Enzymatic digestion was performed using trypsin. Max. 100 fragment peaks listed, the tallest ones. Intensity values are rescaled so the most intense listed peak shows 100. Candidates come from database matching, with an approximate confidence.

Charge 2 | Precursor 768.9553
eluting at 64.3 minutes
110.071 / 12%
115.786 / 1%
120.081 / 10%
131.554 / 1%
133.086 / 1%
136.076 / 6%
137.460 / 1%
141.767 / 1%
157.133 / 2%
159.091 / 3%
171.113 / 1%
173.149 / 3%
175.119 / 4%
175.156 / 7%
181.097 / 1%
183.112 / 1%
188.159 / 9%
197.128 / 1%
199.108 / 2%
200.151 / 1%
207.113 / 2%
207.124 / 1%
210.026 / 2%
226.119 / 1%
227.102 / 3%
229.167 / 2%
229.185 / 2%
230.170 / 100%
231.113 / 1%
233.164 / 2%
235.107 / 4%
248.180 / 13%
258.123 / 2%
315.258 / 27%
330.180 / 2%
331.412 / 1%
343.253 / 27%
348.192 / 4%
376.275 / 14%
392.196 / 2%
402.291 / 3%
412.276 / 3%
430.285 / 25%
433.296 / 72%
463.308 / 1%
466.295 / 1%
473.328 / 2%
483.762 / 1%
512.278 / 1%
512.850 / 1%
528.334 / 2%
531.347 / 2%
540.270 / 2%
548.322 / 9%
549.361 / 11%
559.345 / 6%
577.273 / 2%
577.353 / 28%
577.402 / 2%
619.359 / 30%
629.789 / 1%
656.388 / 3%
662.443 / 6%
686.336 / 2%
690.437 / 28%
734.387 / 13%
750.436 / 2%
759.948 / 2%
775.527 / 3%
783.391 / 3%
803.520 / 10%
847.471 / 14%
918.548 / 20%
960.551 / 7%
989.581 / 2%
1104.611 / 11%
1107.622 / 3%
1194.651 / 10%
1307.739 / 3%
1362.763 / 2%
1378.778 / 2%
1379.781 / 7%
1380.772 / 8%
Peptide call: (tmt)-ISFLIDADGK(tmt)
Estimated probability: 99%
Modified residues: a TMT 6/10/11-plex tag on the N-terminus and a TMT 6/10/11-plex tag on K10
Bond coverage: 9 of 9
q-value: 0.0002
Peak annotations: 120.081 F immonium | 207.113 SF-CO internal | 230.170 cleaved tag | 235.107 SF internal | 315.258 a1+ | 330.180 SFL-H2O internal | 343.253 b1+ | 348.192 SFL internal | 376.275 y1+ | 402.291 a2+ | 412.276 b2-H2O+ | 430.285 b2+ | 433.296 y2+ | 548.322 y3+ | 549.361 a3+ | 559.345 b3-H2O+ | 577.353 b3+ | 619.359 y4+ | 662.443 a4+ | 690.437 b4+ | 734.387 y5+ | 759.948 prec-H2O++ | 775.527 a5+ | 803.520 b5+ | 847.471 y6+ | 918.548 b6+ | 960.551 y7+ | 989.581 b7+ | 1104.611 b8+ | 1107.622 y8+ | 1194.651 y9+